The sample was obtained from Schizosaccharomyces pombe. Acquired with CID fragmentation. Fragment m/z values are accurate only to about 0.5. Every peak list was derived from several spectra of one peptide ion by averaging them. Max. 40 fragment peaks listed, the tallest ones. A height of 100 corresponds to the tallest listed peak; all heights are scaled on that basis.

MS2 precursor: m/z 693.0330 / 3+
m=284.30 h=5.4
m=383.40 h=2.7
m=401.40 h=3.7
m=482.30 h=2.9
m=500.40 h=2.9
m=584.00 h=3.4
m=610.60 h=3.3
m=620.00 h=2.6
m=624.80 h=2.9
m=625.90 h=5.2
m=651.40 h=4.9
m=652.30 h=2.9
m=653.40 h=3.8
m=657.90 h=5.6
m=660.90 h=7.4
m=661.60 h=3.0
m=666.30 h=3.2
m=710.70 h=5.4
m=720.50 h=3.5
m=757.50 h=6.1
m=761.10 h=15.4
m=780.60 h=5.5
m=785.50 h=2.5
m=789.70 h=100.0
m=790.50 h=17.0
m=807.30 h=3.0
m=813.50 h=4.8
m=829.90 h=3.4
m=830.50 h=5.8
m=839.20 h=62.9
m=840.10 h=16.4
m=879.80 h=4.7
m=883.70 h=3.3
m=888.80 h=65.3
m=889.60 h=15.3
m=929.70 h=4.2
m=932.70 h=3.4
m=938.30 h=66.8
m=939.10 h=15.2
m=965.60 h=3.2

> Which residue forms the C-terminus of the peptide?
Lysine [K].

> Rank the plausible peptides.
* TTVVVGTVTDDERM(ox)LTVPK	0.99

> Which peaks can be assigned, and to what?
m/z 284.30: b3-H2O+
m/z 401.40: b4+
m/z 482.30: b5-H2O+
m/z 500.40: b5+
m/z 610.60: y10++
m/z 660.90: y11++
m/z 710.70: y12++
m/z 757.50: b8+
m/z 761.10: y13++ or b14++
m/z 789.70: y14++
m/z 839.20: y15++
m/z 888.80: y16++
m/z 938.30: y17++

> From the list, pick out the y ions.
y10, y11, y12, y14, y15, y16 and y17.

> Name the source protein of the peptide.
Large ribosomal subunit protein eL18A (rpl1801, Q10192), residues 81 to 99.